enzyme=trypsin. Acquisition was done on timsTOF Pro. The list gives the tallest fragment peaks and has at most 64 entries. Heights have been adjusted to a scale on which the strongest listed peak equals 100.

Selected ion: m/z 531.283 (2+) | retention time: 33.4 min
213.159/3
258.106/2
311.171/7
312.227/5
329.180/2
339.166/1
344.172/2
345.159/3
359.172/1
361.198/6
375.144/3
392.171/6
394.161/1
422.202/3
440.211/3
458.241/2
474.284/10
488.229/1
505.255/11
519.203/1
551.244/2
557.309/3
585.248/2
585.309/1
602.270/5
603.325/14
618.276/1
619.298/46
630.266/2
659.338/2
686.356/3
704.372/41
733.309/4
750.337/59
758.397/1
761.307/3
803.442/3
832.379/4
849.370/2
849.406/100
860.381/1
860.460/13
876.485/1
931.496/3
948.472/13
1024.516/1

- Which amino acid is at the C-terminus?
  That is arginine (R).

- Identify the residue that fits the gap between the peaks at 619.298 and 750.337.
  Observed difference: 131.039. Matching residue: methionine (M). Residue mass: 131.040.

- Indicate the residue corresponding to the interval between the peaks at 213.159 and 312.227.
  They sit 99.068 apart, and that matches valine (V) (residue mass 99.068).

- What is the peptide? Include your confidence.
  IVVMNLC(+57.02)GR, 99%

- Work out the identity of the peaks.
  y_3+ at 392.171, y_4+ at 505.255, y_5+ at 619.298, y_6+ at 750.337, y_7+ at 849.406, y_8+ at 948.472, b_2+ at 213.159, b_3+ at 312.227, b_5+ at 557.309, y_3-NH3+ at 375.144, y_4-NH3+ at 488.229, y_5-NH3+ at 602.270, y_6-NH3+ at 733.309, y_7-NH3+ at 832.379, internal-VMN at 345.159, internal-MNL at 359.172, internal-VMNL at 458.241, internal-MNLC(+57.02) at 519.203

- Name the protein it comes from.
  Tryptophan synthase beta chain (trpB, P12290), residues 382 to 390.

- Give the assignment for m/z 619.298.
  Ion y_5+ is the peak at m/z 619.298: the last 5 residues (NLCGR), charge 1+.

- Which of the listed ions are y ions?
  y3, y4, y5, y6, y7 and y8.

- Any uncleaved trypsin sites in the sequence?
  Zero missed sites.